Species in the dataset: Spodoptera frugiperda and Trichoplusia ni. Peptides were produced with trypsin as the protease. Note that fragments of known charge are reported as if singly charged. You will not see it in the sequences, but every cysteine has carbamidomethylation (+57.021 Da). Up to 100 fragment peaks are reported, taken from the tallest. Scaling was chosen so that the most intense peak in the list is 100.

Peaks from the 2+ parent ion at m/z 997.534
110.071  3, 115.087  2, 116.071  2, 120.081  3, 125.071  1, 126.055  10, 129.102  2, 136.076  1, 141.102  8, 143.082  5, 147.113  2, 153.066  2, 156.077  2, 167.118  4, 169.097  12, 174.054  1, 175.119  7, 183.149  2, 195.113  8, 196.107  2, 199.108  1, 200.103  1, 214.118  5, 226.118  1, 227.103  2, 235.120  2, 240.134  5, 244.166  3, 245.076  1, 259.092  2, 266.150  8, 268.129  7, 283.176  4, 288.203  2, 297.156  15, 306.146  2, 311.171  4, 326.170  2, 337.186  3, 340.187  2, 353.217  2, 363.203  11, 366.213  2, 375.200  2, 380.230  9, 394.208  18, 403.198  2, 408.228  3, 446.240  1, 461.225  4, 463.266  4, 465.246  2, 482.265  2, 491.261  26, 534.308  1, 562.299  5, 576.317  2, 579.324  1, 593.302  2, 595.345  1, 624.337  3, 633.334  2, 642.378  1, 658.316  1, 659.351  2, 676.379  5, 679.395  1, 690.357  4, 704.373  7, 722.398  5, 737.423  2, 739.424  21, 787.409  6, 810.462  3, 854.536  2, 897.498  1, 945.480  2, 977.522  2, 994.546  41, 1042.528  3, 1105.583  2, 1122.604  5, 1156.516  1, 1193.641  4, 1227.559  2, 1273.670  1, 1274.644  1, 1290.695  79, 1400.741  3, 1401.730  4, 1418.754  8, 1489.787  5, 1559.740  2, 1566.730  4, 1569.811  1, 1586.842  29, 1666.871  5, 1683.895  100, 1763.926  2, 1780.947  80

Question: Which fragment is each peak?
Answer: 115.087 = a2; 125.071 = b2-H2O; 141.102 = int(AP-CO); 143.082 = b2; 167.118 = int(PP-CO); 169.097 = int(AP); 175.119 = y1; 195.113 = int(PP); 196.107 = b3-H2O; 200.103 = int(AQ); 214.118 = b3; 226.118 = int(QP); 240.134 = int(AAP); 266.150 = int(APP); 283.176 = a4; 288.203 = y2; 297.156 = int(PAQ); 311.171 = b4; 337.186 = int(AAPP); 363.203 = int(APPP); 380.230 = a5; 394.208 = int(PPAQ); 408.228 = b5; 465.246 = int(PAQPA); 491.261 = int(PPPAQ); 562.299 = int(PPAQPA); 576.317 = b7; 593.302 = int(PAQPAQ); 642.378 = y5; 676.379 = a8; 704.373 = b8; 722.398 = y6-NH3; 739.424 = y6; 810.462 = y7; 897.498 = y8; 977.522 = y9-NH3; 994.546 = y9; 1105.583 = y10-NH3; 1122.604 = y10; 1193.641 = y11; 1273.670 = y12-NH3; 1290.695 = y12; 1400.741 = y13-H2O; 1401.730 = y13-NH3; 1418.754 = y13; 1489.787 = y14; 1569.811 = y15-NH3; 1586.842 = y15; 1666.871 = y16-NH3; 1683.895 = y16; 1763.926 = y17-NH3; 1780.947 = y17

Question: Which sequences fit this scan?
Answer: AAAPPPAQPAQPSAPPAWLR
ID confidence: 0.99

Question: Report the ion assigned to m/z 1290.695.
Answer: m/z 1290.695 is due to y12, that is, the last 12 residues (PAQPSAPPAWLR), charge 1+.

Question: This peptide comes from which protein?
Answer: Protein transport protein Sec31A isoform X1 (LOC118271775, A0A9R0D7X8, Spodoptera frugiperda), residues 362 to 381.